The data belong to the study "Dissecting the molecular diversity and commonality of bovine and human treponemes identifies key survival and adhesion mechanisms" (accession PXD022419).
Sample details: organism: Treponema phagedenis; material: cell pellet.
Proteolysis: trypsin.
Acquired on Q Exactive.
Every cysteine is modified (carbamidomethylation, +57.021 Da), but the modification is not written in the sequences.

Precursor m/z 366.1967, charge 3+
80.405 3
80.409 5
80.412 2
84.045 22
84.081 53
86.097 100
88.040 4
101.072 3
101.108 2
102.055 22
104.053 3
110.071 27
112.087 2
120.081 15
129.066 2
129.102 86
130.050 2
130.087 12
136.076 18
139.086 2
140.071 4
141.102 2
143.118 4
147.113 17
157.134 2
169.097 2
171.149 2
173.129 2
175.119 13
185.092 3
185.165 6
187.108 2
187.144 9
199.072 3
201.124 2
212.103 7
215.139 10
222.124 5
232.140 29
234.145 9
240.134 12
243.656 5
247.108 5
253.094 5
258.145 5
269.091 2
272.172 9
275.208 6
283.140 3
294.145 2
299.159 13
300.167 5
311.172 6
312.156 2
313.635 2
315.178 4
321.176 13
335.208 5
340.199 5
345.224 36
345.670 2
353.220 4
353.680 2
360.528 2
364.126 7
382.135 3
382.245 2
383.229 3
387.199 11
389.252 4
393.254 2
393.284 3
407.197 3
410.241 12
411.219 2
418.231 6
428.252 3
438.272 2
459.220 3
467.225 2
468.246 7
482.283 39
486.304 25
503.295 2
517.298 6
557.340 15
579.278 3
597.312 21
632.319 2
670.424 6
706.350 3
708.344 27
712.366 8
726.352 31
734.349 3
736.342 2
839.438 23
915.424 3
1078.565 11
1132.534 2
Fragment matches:
- y(1) +R, 175.119
- y(2) +G, 232.140
- y(3) +I, 345.224
- y(4) +H, 482.283
- y(5) +D, 597.312
- y(5)^2, 299.159
- y(6) +E, 726.352
- y(7) +L, 839.438
- b(2) +EK, 258.145
- y(6)-18, 708.344
- y(7)-18^2, 411.219
- b(2)-18, 240.134
- b(3)-18, 353.220
- b(6)-18, 734.349
- a(1), 102.055
- DH internal, 253.094
- EDH-18 internal, 364.126
- EDH internal, 382.135
- imm. E-18, 84.045
- imm. K-17, 84.081
- imm. L/I, 86.097
- imm. D, 88.040
- imm. K, 101.108
- imm. H, 110.071
- imm. R-17, 112.087
Sequences that fit: {"EKLEDHIGR": "99%"}
Error: +0.9 ppm | Residues whose order the peaks leave open: E1-K2
Probably co-isolated: QTVVIAPNKK (3+), giving y(1) 147.113, y(2) 275.208, y(3) 389.252, b(4) 428.252, y(4) 486.304, y(5) 557.340, y(6) 670.424